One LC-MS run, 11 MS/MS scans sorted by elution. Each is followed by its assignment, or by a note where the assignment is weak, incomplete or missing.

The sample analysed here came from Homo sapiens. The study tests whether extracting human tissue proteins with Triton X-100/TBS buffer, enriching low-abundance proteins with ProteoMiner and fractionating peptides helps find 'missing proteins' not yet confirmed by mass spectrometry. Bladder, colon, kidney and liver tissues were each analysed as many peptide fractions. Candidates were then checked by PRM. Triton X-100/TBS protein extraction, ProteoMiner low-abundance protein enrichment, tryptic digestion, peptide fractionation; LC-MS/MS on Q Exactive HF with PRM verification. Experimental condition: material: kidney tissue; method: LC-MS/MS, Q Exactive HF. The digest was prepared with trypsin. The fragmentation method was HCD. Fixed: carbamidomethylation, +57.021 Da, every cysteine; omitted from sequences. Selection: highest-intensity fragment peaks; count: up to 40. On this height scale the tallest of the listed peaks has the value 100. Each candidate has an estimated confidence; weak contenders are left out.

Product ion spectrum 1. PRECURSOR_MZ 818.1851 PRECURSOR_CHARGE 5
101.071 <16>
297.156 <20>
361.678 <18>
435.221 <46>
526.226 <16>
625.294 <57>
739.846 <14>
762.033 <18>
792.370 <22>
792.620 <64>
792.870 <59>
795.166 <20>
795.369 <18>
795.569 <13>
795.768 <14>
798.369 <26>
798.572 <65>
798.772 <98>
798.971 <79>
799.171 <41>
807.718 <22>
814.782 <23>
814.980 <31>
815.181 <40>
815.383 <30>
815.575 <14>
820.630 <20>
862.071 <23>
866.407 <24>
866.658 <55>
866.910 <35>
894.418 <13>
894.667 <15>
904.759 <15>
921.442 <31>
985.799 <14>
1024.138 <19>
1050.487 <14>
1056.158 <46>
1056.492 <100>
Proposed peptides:
- VPGGGEQPAQPNGWQYHSPSRPGSTAFPSQDGETGGHRR (weak, 60%)
Peaks accounted for:
Q immonium: 101.07
internal QPA: 297.16
y8^2+: 435.22
internal PGGGEQ: 526.23
b7: 625.29
y22^3+: 762.03
y38^5+: 798.37
y38^5+ isotope: 798.57
y38^5+ 2nd isotope: 798.77
y38^5+ 3rd isotope: 798.97
y23^3+: 807.72
precursor-NH3^5+: 814.78
precursor-NH3^5+ isotope: 814.98
precursor-NH3^5+ 2nd isotope: 815.18
precursor-NH3^5+ 3rd isotope: 815.38
y24^3+: 862.07
y25^3+: 904.76
b10: 921.44
y27^3+: 985.80
y29^3+: 1056.16
y29^3+ isotope: 1056.49

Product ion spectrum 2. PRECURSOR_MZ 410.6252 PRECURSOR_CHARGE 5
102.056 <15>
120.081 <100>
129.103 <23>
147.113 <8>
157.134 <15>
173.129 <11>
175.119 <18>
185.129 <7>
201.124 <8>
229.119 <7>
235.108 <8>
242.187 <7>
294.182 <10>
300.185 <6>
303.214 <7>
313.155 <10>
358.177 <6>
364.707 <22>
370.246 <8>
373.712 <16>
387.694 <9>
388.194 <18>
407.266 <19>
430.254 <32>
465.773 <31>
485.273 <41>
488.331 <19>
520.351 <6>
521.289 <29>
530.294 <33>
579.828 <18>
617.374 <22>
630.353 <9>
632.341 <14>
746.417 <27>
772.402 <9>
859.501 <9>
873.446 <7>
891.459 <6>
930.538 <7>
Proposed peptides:
- KLQDFASTVEALEEGKKR (very strong, 99%)
Mods: none | Matched intensity: 83% | Protein's organism: Homo sapiens
Peaks accounted for:
E immonium: 102.06
F immonium: 120.08
internal AL-CO: 157.13
internal TV-CO: 173.13
y1: 175.12
internal AL: 185.13
internal TV: 201.12
internal VE: 229.12
b2: 242.19
y5-H2O^2+: 300.19
y2: 303.21
y6-H2O^2+: 364.71
b3: 370.25
y6^2+: 373.71
y7^2+: 430.25
y8^2+: 465.77
b4: 485.27
y4: 488.33
y9-H2O^2+: 521.29
y9^2+: 530.29
y10^2+: 579.83
y5: 617.37
y11^2+: 630.35
b5: 632.34
y6: 746.42
b7-H2O: 772.40
y7: 859.50
b8-H2O: 873.45
b8: 891.46
y8: 930.54

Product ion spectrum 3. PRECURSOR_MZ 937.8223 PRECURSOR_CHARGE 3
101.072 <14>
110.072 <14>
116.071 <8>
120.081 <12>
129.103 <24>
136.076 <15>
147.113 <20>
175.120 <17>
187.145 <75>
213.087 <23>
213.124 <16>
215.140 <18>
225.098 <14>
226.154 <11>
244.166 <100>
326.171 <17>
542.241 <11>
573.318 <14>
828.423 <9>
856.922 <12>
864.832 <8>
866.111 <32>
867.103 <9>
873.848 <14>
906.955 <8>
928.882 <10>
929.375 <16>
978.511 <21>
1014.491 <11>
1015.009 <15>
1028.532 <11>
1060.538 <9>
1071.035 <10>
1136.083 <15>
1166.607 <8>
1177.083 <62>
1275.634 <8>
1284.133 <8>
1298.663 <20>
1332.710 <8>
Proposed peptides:
- TLPDLSEVGPFHGQPLGPGLRPGEDPK isolated at M+1 (weak, 60%)
Peaks accounted for:
Q immonium: 101.07
H immonium: 110.07
F immonium: 120.08
y1-H2O: 129.10
y1: 147.11
a2: 187.15
internal PD: 213.09
b2: 215.14
y2-H2O: 226.15
y2: 244.17
internal LPD: 326.17
y25^3+: 866.11
y19^2+: 978.51
y22^2+: 1136.08
b12-H2O: 1275.63
y25^2+: 1298.66

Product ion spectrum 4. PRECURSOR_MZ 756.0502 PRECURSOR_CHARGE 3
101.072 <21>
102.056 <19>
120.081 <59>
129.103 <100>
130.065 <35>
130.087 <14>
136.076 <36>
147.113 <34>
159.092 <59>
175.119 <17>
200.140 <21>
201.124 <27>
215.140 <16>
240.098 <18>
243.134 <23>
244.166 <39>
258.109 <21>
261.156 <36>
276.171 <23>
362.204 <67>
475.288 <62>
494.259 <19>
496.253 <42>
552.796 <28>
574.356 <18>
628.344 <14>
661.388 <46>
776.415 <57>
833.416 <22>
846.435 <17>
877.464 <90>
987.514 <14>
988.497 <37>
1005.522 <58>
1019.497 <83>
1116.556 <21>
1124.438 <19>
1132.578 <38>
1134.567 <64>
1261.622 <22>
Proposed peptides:
- FKEGLSGGGWLEQTDSVLTNK (very strong, 99%)
Mods: none | Matched intensity: 82% | Protein's organism: Homo sapiens
Peaks accounted for:
Q immonium: 101.07
E immonium: 102.06
F immonium: 120.08
y1-H2O: 129.10
y1-NH3: 130.09
y1: 147.11
W immonium: 159.09
internal LS: 201.12
internal LT: 215.14
internal EQ-H2O: 240.10
internal LE: 243.13
internal EQ: 258.11
y2: 261.16
b2: 276.17
y3: 362.20
y4: 475.29
y9-H2O^2+: 494.26
y5: 574.36
y6: 661.39
y7: 776.42
b9: 833.42
y8: 877.46
y9-H2O: 987.51
y9-NH3: 988.50
y9: 1005.52
b10: 1019.50
y10-H2O: 1116.56
b11: 1132.58
y10: 1134.57
b12: 1261.62

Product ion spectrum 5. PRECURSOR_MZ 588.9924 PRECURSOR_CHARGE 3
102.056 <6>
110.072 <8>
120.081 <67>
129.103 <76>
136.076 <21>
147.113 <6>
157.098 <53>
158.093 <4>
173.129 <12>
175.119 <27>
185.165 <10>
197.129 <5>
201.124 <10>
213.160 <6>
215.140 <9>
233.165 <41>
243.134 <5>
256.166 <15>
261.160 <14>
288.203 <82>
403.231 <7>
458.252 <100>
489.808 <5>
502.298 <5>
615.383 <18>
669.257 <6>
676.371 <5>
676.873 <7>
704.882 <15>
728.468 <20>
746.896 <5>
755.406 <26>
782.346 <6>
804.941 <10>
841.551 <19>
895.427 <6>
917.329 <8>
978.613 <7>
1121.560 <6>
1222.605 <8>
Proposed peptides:
- (+43.01)-IVTGGSDNHLILVDLR (very strong, 99%)
Mods: carbamylation on the N-terminus | Matched intensity: 59% | Protein's organism: Homo sapiens
Peaks accounted for:
H immonium: 110.07
a1: 129.10
b1: 157.10
y1-NH3: 158.09
internal VT-CO: 173.13
y1: 175.12
internal LV-CO: 185.17
internal VT: 201.12
internal LV: 213.16
b2: 256.17
y2: 288.20
y3: 403.23
y8^2+: 489.81
y4: 502.30
y5: 615.38
y12^2+: 676.37
y12^2+ isotope: 676.87
y13^2+: 704.88
y6: 728.47
y14-NH3^2+: 746.90
y14^2+: 755.41
y15^2+: 804.94
y7: 841.55
y8: 978.61

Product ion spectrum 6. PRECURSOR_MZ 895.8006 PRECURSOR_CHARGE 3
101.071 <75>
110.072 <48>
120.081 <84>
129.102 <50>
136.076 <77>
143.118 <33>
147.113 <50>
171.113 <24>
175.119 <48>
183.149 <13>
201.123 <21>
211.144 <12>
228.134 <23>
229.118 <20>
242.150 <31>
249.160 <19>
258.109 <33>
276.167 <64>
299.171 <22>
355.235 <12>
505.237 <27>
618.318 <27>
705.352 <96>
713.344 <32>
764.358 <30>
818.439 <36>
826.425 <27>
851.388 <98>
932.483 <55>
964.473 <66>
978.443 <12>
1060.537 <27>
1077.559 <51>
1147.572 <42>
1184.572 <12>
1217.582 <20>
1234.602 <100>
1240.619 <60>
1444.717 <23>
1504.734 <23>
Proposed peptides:
- GLQEGDLILQINGVSSQNLSLNDTR isolated at M+1 (strong, 90%)
Mods: none | Matched intensity: 57% | Protein's organism: Homo sapiens
Peaks accounted for:
Q immonium: 101.07
a2: 143.12
b2: 171.11
y1: 175.12
internal LS: 201.12
internal IN: 228.13
internal DL: 229.12
internal LQ: 242.15
internal QE: 258.11
y2: 276.17
b3: 299.17
internal ILQ: 355.24
y4: 505.24
y5: 618.32
y6: 705.35
b7: 713.34
y7: 818.44
b8: 826.43
y8: 932.48
y9: 1060.54
y10: 1147.57
y11-NH3: 1217.58
y11: 1234.60
y14: 1504.73

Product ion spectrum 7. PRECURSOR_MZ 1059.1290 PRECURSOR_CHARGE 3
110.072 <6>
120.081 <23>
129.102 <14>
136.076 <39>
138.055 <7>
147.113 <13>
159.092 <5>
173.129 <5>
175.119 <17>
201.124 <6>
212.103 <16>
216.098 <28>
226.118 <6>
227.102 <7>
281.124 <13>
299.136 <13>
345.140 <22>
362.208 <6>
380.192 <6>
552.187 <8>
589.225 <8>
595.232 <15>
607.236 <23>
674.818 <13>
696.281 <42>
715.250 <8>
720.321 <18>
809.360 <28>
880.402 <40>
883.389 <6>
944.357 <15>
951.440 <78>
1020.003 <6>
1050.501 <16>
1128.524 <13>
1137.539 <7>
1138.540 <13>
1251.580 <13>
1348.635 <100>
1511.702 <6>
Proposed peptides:
- SQEFDIYTQYCNNYPNSVAALTECMR isolated at M+1 (strong, 90%)
Mods: only the fixed ones | Matched intensity: 83% | Protein's organism: Homo sapiens
Peaks accounted for:
F immonium: 120.08
Y immonium: 136.08
y1: 175.12
internal PN: 212.10
b2: 216.10
internal PNS-H2O: 281.12
internal PNS: 299.14
b3: 345.14
internal YCNN: 552.19
b5-H2O: 589.23
y4: 595.23
b5: 607.24
y12^2+: 674.82
y5: 696.28
b6: 720.32
y6: 809.36
y7: 880.40
b7: 883.39
y8: 951.44
y9: 1050.50
y10: 1137.54
y10 isotope: 1138.54
y11: 1251.58
y12: 1348.64
y13: 1511.70

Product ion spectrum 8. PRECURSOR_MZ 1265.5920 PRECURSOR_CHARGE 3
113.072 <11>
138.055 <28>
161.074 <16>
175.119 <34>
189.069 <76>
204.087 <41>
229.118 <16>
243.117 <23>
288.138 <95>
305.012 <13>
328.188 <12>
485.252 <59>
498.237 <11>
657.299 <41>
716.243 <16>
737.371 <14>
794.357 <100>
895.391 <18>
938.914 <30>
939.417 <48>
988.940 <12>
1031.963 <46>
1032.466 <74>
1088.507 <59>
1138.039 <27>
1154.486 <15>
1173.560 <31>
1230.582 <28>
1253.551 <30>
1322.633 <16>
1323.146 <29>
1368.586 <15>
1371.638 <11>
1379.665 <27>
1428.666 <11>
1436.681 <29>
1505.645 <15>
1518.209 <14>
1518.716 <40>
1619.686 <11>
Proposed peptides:
- GMVLDENYNNLANAVISVSGINHDVTSGDHGDYFR isolated at M+1 (strong, 90%)
Mods: none | Matched intensity: 85% | Protein's organism: Homo sapiens
Peaks accounted for:
a2: 161.07
y1: 175.12
b2: 189.07
internal LD: 229.12
b3: 288.14
internal VLD: 328.19
y3: 485.25
b5-H2O: 498.24
y5: 657.30
y6: 794.36
y16^2+: 895.39
y17^2+: 938.91
y17^2+ isotope: 939.42
y19^2+: 1031.96
y19^2+ isotope: 1032.47
y20^2+: 1088.51
y21^2+: 1138.04
y10: 1154.49
y22^2+: 1173.56
y23^2+: 1230.58
y11: 1253.55
y25^2+: 1322.63
y25^2+ isotope: 1323.15
y12: 1368.59
y26^2+: 1379.67
y27^2+: 1436.68
y13: 1505.65
y28^2+: 1518.21
y28^2+ isotope: 1518.72
y14: 1619.69

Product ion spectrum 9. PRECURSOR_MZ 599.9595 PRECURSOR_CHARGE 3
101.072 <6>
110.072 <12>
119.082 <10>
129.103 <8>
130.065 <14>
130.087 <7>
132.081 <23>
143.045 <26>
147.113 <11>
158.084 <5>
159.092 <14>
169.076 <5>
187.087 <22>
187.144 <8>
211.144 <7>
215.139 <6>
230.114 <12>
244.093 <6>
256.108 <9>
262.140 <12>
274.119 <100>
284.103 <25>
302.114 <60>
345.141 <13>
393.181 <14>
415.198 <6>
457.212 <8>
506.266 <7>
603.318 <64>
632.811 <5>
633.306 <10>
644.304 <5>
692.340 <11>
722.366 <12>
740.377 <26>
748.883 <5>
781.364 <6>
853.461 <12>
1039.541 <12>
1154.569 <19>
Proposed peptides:
- DWLTQDWLHPLMDK (very strong, 99%)
Mods: none | Matched intensity: 81% | Protein's organism: Homo sapiens
Peaks accounted for:
Q immonium: 101.07
H immonium: 110.07
y1-H2O: 129.10
y1-NH3: 130.09
y1: 147.11
W immonium: 159.09
internal LT-CO: 187.14
internal PL: 211.14
internal LT: 215.14
internal TQ: 230.11
internal QD: 244.09
y2: 262.14
a2: 274.12
b2-H2O: 284.10
b2: 302.11
internal TQD: 345.14
y3: 393.18
b3: 415.20
internal PLMD: 457.21
y4: 506.27
y5: 603.32
y10-H2O^2+: 632.81
y10-NH3^2+: 633.31
b5: 644.30
y11^2+: 692.34
y6-H2O: 722.37
y6: 740.38
y12^2+: 748.88
y7: 853.46
y8: 1039.54
y9: 1154.57

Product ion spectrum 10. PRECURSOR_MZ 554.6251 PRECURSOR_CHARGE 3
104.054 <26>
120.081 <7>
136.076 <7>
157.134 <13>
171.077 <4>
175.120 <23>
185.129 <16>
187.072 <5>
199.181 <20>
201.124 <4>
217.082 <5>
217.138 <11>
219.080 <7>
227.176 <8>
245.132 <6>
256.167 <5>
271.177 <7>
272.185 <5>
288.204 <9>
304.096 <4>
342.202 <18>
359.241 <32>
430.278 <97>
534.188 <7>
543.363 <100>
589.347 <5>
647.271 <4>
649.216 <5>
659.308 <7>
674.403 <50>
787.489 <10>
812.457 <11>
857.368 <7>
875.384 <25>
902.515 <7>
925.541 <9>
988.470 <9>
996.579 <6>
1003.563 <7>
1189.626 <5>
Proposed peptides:
- LLDMGETDLMLAALR (very strong, 99%)
Mods: none | Matched intensity: 87% | Protein's organism: Homo sapiens
Peaks accounted for:
M immonium: 104.05
internal LA-CO: 157.13
y1: 175.12
internal LA: 185.13
internal GE: 187.07
a2: 199.18
internal TD: 217.08
internal LM-CO: 217.14
b2: 227.18
internal LM: 245.13
internal LAA: 256.17
y2-NH3: 271.18
y5^2+: 272.19
y2: 288.20
internal DMG: 304.10
b3: 342.20
y3: 359.24
y4: 430.28
y5: 543.36
b6: 659.31
y6: 674.40
y7: 787.49
b8-H2O: 857.37
b8: 875.38
y8: 902.52
b9: 988.47
y9: 1003.56
y11: 1189.63

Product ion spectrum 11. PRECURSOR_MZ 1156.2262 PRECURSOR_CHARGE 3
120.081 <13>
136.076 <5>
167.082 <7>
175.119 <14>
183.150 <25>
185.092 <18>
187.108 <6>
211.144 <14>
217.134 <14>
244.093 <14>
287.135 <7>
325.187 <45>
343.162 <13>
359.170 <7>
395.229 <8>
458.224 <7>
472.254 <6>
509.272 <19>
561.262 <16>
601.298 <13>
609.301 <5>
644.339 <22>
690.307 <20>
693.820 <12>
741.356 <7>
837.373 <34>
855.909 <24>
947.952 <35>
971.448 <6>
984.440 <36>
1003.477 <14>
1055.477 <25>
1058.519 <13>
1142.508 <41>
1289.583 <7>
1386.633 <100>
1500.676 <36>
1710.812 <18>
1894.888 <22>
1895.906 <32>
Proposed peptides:
- ATNPFLNETLQDVQPSPINPFSAFFEEQER isolated at M+1 (strong, 90%)
Mods: none | Matched intensity: 94% | Protein's organism: Homo sapiens
Peaks accounted for:
F immonium: 120.08
internal PS-H2O: 167.08
y1: 175.12
internal PI-CO: 183.15
internal PS: 185.09
internal PI: 211.14
internal NE: 244.09
b3: 287.14
internal VQP: 325.19
internal QDV: 343.16
internal NPF: 359.17
internal PSPI: 395.23
internal LNET: 458.22
internal NPFL: 472.25
internal PSPIN: 509.27
y4: 561.26
internal PFLNE: 601.30
b6: 644.34
y5: 690.31
y11^2+: 693.82
b7-NH3: 741.36
y6: 837.37
y14^2+: 855.91
y16^2+: 947.95
b9-NH3: 971.45
y7: 984.44
y17-NH3^2+: 1003.48
y8: 1055.48
y9: 1142.51
y10: 1289.58
y11: 1386.63
y12: 1500.68
y14: 1710.81
y16: 1894.89
y16 isotope: 1895.91